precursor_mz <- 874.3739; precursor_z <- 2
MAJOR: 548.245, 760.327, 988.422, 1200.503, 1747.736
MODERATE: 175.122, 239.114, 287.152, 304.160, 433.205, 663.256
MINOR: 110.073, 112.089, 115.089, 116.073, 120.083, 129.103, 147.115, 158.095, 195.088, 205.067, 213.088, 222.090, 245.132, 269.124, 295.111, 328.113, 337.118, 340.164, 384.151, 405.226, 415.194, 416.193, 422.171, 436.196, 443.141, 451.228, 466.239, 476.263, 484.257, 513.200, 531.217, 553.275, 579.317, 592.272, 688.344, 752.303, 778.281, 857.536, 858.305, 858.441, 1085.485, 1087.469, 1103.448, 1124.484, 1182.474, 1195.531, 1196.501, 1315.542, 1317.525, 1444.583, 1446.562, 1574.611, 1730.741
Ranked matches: {"FREDPDLPDDDEER": "firm"}
Mods: none; Elemental formula: C72H106N20O31; Theoretical neutral mass: 1746.7333 Da; Precursor error: -0.0 ppm; Bond coverage: 9 of 13; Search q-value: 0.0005
Peak annotations:
y(1)+	175.122
y(2)+	304.160
y(3)+	433.205
y(5)+	663.256
y(6)+	778.281
y(8)+	988.422
y(9)+	1103.448
b(4)+	548.245
b(6)+	760.327
b(9)+	1085.485
b(10)+	1200.503
b(11)+	1315.542
b(12)+	1444.583
y(1)-NH3+	158.095
y(3)-H2O+	415.194
y(7)-NH3+	858.305
y(10)-H2O+	1182.474
b(2)-NH3+	287.152
b(3)-NH3+	416.193
b(4)-NH3+	531.217
a(3)+	405.226
prec+	1747.736
internal DP	213.088
internal DPD	328.113
internal PDDD	443.141
imm(F)	120.083

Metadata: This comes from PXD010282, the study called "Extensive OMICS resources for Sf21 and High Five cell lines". The study covers Spodoptera frugiperda and Trichoplusia ni. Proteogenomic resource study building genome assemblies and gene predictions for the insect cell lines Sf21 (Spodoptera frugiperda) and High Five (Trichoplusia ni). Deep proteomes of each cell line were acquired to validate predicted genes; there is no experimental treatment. Experimental condition: strain: Sf21; material: cells; extract: tryptic peptides, high pH reversed-phase prefractionated; method: MaxQuant Andromeda peak list, HCD FTMS. Digestion protease: trypsin. The software merged each recognised isotope cluster into one peak at charge 1.